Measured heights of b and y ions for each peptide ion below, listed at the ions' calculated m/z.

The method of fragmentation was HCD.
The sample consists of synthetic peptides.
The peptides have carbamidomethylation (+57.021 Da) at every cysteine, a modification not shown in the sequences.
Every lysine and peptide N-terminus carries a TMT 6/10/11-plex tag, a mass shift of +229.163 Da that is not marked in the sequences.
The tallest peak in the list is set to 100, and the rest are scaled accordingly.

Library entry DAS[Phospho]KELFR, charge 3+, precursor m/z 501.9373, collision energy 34
175.119	100	y(1)
322.187	10	y(2)
345.197	34	b(1)
416.234	5	b(2)
435.271	31	y(3)
461.290	43	y(5)++
535.270	27	b(5)++
564.314	9	y(4)
591.812	18	b(6)++

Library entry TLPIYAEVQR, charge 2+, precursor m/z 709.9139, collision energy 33
175.119	32	y(1)
303.178	3	y(2)
331.218	59	b(1)
402.246	26	y(3)
444.302	75	b(2)
531.289	4	y(4)
602.326	7	y(5)
654.439	23	b(4)
765.389	9	y(6)
817.502	18	b(5)
878.473	6	y(7)
888.539	13	b(6)
975.526	100	y(8)
1017.582	27	b(7)
1088.610	28	y(9)
1116.650	11	b(8)
1244.709	10	b(9)

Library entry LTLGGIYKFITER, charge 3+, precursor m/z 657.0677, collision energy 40
175.119	100	y(1)
304.162	8	y(2)
343.254	56	b(1)
405.209	15	y(3)
444.302	38	b(2)
511.813	5	y(6)++
518.293	12	y(4)
557.386	21	b(3)
593.345	9	y(7)++
614.407	17	b(4)
652.921	62	b(8)++
665.362	21	y(5)
671.429	56	b(5)
678.398	11	y(9)++
706.909	23	y(10)++
726.455	39	b(9)++
763.451	20	y(11)++
782.997	12	b(10)++
784.513	34	b(6)
813.974	54	y(12)++
833.521	10	b(11)++
898.042	20	b(12)++
947.576	14	b(7)
1022.620	9	y(6)
1185.683	17	y(7)
1298.767	3	y(8)
1355.788	6	y(9)
1412.810	21	y(10)
1525.894	5	y(11)
1626.942	3	y(12)

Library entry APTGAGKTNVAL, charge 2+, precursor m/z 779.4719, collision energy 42
301.207	100	b(1)
302.207	8	y(3)
398.260	6	b(2)
499.308	6	b(3)
521.326	13	b(7)++
556.329	10	b(4)
571.850	8	b(8)++
627.366	9	b(5)
628.872	44	b(9)++
629.372	29	y(11)++
678.406	13	b(10)++
684.388	6	b(6)
713.925	5	b(11)++
874.556	4	y(6)
931.577	11	y(7)
1002.615	3	y(8)
1059.636	8	y(9)
1257.736	22	y(11)